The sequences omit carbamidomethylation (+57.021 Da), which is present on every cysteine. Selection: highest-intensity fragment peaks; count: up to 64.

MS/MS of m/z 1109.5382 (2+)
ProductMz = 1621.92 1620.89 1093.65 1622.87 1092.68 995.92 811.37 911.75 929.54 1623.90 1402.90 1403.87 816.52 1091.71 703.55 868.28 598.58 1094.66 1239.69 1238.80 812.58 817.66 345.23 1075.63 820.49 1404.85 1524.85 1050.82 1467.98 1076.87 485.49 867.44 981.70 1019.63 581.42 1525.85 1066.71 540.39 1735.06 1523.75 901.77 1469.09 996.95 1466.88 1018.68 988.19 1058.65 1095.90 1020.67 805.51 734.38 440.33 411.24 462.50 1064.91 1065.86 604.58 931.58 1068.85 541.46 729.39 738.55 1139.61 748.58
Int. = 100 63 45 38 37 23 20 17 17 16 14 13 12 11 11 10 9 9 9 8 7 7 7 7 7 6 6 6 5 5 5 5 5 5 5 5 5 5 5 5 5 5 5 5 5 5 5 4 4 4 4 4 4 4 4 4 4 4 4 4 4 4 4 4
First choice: LDAGQLPGPMGYSDLYEHVR (99%)
Modified residues: none | Molecular formula: C98H148N26O31S | Monoisotopic mass: 2217.0525 Da | Precursor error: +4.2 ppm | Matched intensity: 31% | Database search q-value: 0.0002 | Source protein: HAD superfamily (Subfamily IG) hydrolase, 5'-nucleotidase (MXAN_7091, Q1CWL9) | Organism: Myxococcus xanthus | Precursor neutral mass: 2217.062 Da
Ions assigned: 411.24 -> y3, 540.39 -> y4, 703.55 -> y5, 816.52 -> y6, 1018.68 -> y8, 1238.80 -> y10, 1466.88 -> y12, 1523.75 -> y13, 1620.89 -> y14, 811.37 -> y14(2+), 995.92 -> y18(2+), 485.49 -> b5, 598.58 -> b6, 1402.90 -> b14, 581.42 -> b6-NH3, 1019.63 -> b11-H2O, 817.66 -> y6 isotope, 1403.87 -> b14 isotope

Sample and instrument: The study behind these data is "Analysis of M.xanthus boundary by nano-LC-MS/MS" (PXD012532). The specimen is from Myxococcus xanthus DK 1622. Conditions of this sample: strain: DK1622; material: colony cells from interaction zone; medium: CTT agar (1.5%); pairing: wild type with wild type (non-boundary); genotype: wild type. The digesting enzyme was trypsin. Fragmentation: CID; instrument: LTQ Orbitrap Velos. Fragment m/z values are accurate only to about 0.5.